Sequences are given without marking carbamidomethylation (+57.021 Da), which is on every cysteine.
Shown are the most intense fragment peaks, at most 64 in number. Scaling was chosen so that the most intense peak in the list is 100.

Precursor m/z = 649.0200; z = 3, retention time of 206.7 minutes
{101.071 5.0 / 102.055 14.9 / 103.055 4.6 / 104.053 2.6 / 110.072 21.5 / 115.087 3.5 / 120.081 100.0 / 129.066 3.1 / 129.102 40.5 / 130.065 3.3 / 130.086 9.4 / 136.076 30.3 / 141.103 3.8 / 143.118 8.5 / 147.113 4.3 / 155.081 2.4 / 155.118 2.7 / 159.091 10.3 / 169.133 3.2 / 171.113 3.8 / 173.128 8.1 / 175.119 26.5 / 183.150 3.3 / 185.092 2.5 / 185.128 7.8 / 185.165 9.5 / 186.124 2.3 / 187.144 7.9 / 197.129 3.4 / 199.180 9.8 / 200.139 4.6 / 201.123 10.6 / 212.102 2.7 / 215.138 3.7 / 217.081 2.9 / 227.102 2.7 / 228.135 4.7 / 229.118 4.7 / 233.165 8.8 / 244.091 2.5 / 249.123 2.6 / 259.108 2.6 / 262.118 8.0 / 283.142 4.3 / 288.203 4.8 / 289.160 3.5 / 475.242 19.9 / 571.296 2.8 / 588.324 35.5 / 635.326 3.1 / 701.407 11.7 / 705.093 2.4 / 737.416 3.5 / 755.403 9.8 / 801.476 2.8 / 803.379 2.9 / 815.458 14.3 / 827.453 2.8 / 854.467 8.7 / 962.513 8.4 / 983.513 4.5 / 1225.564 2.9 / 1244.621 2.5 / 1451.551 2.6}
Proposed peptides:
* DGNGKLGLVEFNILWNR: 0.90
Modified residues: none | Molecular formula: C88H137N25O25 | Calculated monoisotopic mass: 1944.0217 Da | Precursor mass error: +8.4 ppm | Intensity explained: 57% | Cleavages seen: 11 of 16 | From protein: Calpain-1 catalytic subunit (CAPN1, P07384) | Taxon: Homo sapiens | Precursor neutral mass: 1944.038 Da
Peak identities: 102.06 -> immonium E | 120.08 -> immonium F | 143.12 -> int. LG-28 | 159.09 -> immonium W | 171.11 -> int. LG | 175.12 -> y1 | 186.12 -> int. GK | 200.14 -> int. NI-28 | 201.12 -> int. VE-28 | 228.14 -> int. NI | 229.12 -> int. VE | 259.11 -> a3 | 262.12 -> int. FN | 289.16 -> y2 | 475.24 -> y3 | 571.30 -> y4-17 | 588.32 -> y4 | 701.41 -> y5 | 737.42 -> y12^2+ | 755.40 -> b8 | 801.48 -> y13^2+ | 815.46 -> y6 | 854.47 -> b9 | 962.51 -> y7 | 983.51 -> b10 | 1244.62 -> b12

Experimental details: In terms of species, the sample is from Homo sapiens. enzyme=trypsin. Fragmentation used: HCD.